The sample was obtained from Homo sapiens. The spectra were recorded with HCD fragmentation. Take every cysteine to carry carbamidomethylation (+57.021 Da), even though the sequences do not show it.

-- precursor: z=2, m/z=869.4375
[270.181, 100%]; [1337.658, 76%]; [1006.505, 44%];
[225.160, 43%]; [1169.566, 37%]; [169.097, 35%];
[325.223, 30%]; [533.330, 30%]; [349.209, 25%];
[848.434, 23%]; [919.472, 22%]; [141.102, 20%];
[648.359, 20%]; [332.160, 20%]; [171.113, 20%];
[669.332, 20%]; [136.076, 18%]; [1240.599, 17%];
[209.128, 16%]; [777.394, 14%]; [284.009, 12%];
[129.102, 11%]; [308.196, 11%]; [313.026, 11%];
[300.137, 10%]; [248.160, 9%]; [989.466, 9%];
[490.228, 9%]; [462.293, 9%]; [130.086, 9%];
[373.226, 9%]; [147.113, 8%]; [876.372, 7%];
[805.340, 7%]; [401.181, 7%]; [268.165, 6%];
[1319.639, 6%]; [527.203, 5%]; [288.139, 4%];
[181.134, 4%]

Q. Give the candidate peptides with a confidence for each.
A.
  LGVMPAYSAAEDALTTK 0.99

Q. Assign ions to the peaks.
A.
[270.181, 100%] [b3]; [1337.658, 76%] [y13]; [1006.505, 44%] [y10];
[225.160, 43%] [unassigned]; [1169.566, 37%] [y11]; [169.097, 35%] [PA internal];
[325.223, 30%] [unassigned]; [533.330, 30%] [y5]; [349.209, 25%] [y3];
[848.434, 23%] [y8]; [919.472, 22%] [y9]; [141.102, 20%] [PA-CO internal];
[648.359, 20%] [y6]; [332.160, 20%] [PAY internal]; [171.113, 20%] [b2];
[669.332, 20%] [y13++]; [136.076, 18%] [Imm-Y]; [1240.599, 17%] [y12];
[209.128, 16%] [unassigned]; [777.394, 14%] [y7]; [284.009, 12%] [unassigned];
[129.102, 11%] [y1-H2O]; [308.196, 11%] [unassigned]; [313.026, 11%] [unassigned];
[300.137, 10%] [MPA internal]; [248.160, 9%] [y2]; [989.466, 9%] [unassigned];
[490.228, 9%] [PAYSA internal]; [462.293, 9%] [y4]; [130.086, 9%] [y1-NH3];
[373.226, 9%] [unassigned]; [147.113, 8%] [y1]; [876.372, 7%] [unassigned];
[805.340, 7%] [unassigned]; [401.181, 7%] [unassigned]; [268.165, 6%] [unassigned];
[1319.639, 6%] [y13-H2O]; [527.203, 5%] [unassigned]; [288.139, 4%] [GVM internal];
[181.134, 4%] [unassigned]

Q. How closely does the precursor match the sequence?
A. Computed m/z 869.4400, giving -2.9 ppm error.

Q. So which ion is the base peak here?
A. m/z 270.181 is labelled b3, which refers to the first 3 residues (LGV), charge 1+.